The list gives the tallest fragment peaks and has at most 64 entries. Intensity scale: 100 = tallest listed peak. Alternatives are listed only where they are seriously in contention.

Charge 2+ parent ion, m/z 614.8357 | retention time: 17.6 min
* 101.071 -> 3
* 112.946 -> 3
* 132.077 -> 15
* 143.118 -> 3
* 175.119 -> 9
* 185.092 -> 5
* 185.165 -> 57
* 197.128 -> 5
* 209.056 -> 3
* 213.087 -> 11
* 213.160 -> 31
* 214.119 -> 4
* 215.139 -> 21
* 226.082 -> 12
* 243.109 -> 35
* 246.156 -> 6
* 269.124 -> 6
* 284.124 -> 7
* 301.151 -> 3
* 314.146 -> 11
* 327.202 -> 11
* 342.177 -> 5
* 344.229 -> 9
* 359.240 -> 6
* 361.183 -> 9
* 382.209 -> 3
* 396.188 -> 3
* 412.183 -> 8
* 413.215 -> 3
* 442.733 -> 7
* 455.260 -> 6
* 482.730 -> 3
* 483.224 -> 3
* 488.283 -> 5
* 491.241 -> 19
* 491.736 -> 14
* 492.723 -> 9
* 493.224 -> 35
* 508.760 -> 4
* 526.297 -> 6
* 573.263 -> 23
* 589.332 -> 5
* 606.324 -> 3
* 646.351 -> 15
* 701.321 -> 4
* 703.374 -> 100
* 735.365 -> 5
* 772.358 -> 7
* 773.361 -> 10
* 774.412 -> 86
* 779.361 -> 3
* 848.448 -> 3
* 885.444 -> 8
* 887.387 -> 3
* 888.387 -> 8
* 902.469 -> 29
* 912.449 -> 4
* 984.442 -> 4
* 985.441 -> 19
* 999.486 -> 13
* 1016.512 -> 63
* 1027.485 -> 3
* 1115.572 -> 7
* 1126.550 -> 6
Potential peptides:
#1 IVNQAGGTEIAR - 0.99
Mods: none | Formula: C51H89N17O18 | Calculated mass: 1227.6571 Da | Explained intensity: 63% | Bonds covered: 11 of 11 | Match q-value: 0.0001
Peak labels: 175.119: y1, 246.156: y2, 359.240: y3, 488.283: y4, 589.332: y5, 646.351: y6, 703.374: y7, 774.412: y8, 902.469: y9, 1016.512: y10, 508.760: y10^2, 1115.572: y11, 213.160: b2, 327.202: b3, 455.260: b4, 526.297: b5, 885.444: y9-NH3, 442.733: y9-H2O^2, 999.486: y10-NH3, 185.165: a2, 606.324: prec-NH3^2, 214.119: int. VN, 243.109: int. NQ, 314.146: int. NQA, 342.177: int. VNQ, 413.215: int. VNQA, 101.071: Q immonium

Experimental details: Digested with trypsin. Instrument used: Orbitrap Exploris 480. Fragmentation used: HCD.